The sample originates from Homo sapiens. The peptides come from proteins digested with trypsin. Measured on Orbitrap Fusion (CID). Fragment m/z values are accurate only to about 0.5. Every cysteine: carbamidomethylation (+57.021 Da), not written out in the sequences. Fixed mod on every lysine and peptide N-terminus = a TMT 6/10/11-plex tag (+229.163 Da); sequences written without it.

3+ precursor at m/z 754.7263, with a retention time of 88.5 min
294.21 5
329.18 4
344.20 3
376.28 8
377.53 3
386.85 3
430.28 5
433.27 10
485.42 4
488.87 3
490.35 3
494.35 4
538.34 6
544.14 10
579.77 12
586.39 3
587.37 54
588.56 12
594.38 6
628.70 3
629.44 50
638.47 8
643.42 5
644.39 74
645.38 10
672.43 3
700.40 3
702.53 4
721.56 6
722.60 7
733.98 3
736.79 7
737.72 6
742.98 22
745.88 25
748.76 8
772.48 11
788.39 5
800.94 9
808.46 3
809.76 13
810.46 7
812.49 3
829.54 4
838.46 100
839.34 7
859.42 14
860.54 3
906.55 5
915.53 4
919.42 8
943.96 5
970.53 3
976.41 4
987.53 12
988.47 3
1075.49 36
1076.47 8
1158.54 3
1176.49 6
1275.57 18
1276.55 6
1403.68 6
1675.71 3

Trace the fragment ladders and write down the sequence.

The uncharged mass of the precursor at m/z 754.7263 (3+) is 2261.157 Da.

y series (read from the C-terminus; start 19.018, water plus a proton):
y1 376.28: +357.26 = K(+229.16)
y2 433.27: +56.99 = G
y3 490.35: +57.08 = G
y4 587.37: +97.02 = P
y5 644.39: +57.02 = G
y6 772.48: +128.09 = Q
y7 859.42: +86.94 = S
y8 987.53: +128.11 = Q
Step from the final y ion to the whole peptide (MH+): 1274.63 = unidentified residues

Beginning at a proton (1.007), read the b ions from the N-terminus:
b(n) 788.39: +787.38 = unidentified residues
b(n) 919.42: +131.03 = M
b(n) 976.41: +56.99 = G
b(n) 1075.49: +99.08 = V
b(n) 1176.49: +101.00 = T
b(n) 1275.57: +99.08 = V
b(n) 1403.68: +128.11 = Q
b(n) 1675.71: +272.03 = unidentified residues

Partial sequence: (787.38 Da)MGVTVQSQGPGGK.

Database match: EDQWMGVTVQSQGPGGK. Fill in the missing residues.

(+229.16)-EDQW accounts for the 787.38 gap (calc. 787.370).
Its calculated mass is 2261.152 Da, and the precursor gives 2261.157.

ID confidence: 99%
Peak annotations:
mz,ion
294.21,y4++
376.28,y1
386.85,y6++
430.28,y7++
433.27,y2
485.42,y8-H2O++
490.35,y3
494.35,y8++
544.14,y9++
579.77,b8-H2O++
587.37,y4
588.56,y4 isotope
594.38,y10++
629.44,b9-H2O++
638.47,b9++
644.39,y5
645.38,y5 isotope
672.43,y12++
702.53,b10++
745.88,b11++
748.76,p-H2O+++
772.48,y6
788.39,b4
800.94,b12-H2O++
809.76,b12++
829.54,b13-H2O++
838.46,b13++
859.42,y7
860.54,y7 isotope
906.55,b15-H2O++
915.53,b15++
919.42,b5
970.53,y8-NH3
976.41,b6
987.53,y8
988.47,y8 isotope
1075.49,b7
1076.47,b7 isotope
1158.54,b8-H2O
1176.49,b8
1275.57,b9
1276.55,b9 isotope
1403.68,b10
1675.71,b13